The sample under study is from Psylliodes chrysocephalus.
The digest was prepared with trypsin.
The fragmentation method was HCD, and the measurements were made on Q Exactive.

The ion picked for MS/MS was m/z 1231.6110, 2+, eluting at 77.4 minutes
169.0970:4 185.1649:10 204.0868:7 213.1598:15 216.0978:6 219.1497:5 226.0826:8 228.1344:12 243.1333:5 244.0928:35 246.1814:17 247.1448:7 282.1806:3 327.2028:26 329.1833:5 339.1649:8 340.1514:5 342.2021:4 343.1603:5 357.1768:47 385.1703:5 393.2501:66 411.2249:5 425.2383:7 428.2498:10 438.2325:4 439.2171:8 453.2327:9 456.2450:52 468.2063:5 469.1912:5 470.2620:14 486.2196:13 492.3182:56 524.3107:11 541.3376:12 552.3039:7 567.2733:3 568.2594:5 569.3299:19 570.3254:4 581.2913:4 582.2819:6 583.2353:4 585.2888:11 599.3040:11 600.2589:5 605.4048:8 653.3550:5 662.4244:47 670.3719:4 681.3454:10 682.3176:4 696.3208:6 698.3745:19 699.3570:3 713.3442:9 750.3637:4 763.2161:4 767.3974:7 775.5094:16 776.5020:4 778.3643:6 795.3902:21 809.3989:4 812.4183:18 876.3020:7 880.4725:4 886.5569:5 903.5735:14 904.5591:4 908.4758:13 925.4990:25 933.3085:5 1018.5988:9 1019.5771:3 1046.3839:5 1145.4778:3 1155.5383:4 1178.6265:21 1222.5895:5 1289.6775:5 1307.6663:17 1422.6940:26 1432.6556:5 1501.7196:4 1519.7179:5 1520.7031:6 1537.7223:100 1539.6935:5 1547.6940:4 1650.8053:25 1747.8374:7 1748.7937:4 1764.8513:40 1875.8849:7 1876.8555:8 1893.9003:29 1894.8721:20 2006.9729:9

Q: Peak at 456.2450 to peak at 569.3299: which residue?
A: Gap 113.0849: leucine or isoleucine (L/I), residue mass 113.0841.

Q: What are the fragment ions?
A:
185.1649 a2
213.1598 b2
216.0978 NE-28 internal
219.1497 VF-28 internal
226.0826 NE-18 internal
228.1344 LN internal
243.1333 EL internal
244.0928 NE internal
246.1814 y2
247.1448 VF internal
327.2028 b3
339.1649 LNE-18 internal
343.1603 NID internal
357.1768 LNE internal
393.2501 y3
428.2498 a4
438.2325 b4-18
439.2171 b4-17
456.2450 b4
470.2620 LNEL internal
486.2196 NELE internal
492.3182 y4
541.3376 a5
552.3039 b5-17
569.3299 b5
605.4048 y5
662.4244 y6
681.3454 b6-17
698.3745 b6
775.5094 y7
795.3902 b7-17
812.4183 b7
903.5735 y8
908.4758 b8-17
925.4990 b8
1018.5988 y9
1178.6265 y10
1307.6663 y11
1422.6940 y12
1519.7179 y13-18
1520.7031 y13-17
1537.7223 y13
1650.8053 y14
1747.8374 y15-17
1764.8513 y15
1875.8849 y16-18
1876.8555 y16-17
1893.9003 y16
2006.9729 y17

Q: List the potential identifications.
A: VLNELENIDDEC(cam)DQLGIVFVK
Certainty: 99%

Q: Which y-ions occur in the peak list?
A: y2, y3, y4, y5, y6, y7, y8, y9, y10, y11, y12, y13, y14, y15, y16 and y17.